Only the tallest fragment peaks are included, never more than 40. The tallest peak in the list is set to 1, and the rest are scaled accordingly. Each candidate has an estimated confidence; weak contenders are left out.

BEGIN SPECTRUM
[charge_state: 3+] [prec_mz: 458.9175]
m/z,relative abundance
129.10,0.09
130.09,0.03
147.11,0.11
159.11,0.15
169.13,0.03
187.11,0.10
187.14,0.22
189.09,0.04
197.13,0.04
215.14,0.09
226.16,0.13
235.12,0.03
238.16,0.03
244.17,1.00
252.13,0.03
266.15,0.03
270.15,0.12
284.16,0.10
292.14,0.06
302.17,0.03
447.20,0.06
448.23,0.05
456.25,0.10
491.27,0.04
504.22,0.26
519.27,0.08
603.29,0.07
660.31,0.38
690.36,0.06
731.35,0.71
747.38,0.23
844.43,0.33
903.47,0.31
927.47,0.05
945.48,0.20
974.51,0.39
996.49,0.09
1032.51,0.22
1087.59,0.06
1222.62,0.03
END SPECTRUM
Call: VSTLAGVGPHPDPK
P(correct): 99%
Modifications: none | Mass error: +0.3 ppm | Explained intensity: 57% | Backbone bonds with an ion: 9 of 13 | Protein match: RNA transcription, translation and transport factor protein (LOC113507321, A0A7E5WZV9) | Residues: 140-153 | Measured neutral mass: 1373.731 Da
What each peak is: 147.11 = y1, 244.17 = y2, 456.25 = y4, 690.36 = y6, 747.38 = y7, 903.47 = y9, 974.51 = y10, 1087.59 = y11, 187.11 = b2, 129.10 = y1-H2O, 130.09 = y1-NH3, 226.16 = y2-H2O, 270.15 = b3-H2O, 159.11 = a2, 187.14 = int(TL-CO), 189.09 = int(ST), 197.13 = int(TL-H2O), 215.14 = int(TL), 235.12 = int(PH), 284.16 = int(STL-H2O), 292.14 = int(GPH), 302.17 = int(STL), 447.20 = int(PHPD)

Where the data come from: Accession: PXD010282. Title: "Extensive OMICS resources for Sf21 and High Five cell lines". Organisms in this study: Spodoptera frugiperda and Trichoplusia ni. Experimental condition: strain: High Five; material: cells; extract: tryptic peptides, high pH reversed-phase prefractionated; method: MaxQuant Andromeda peak list, HCD FTMS. The peptides result from digestion with trypsin. Fragment m/z values are singly charged equivalents where a charge could be assigned, and as recorded otherwise.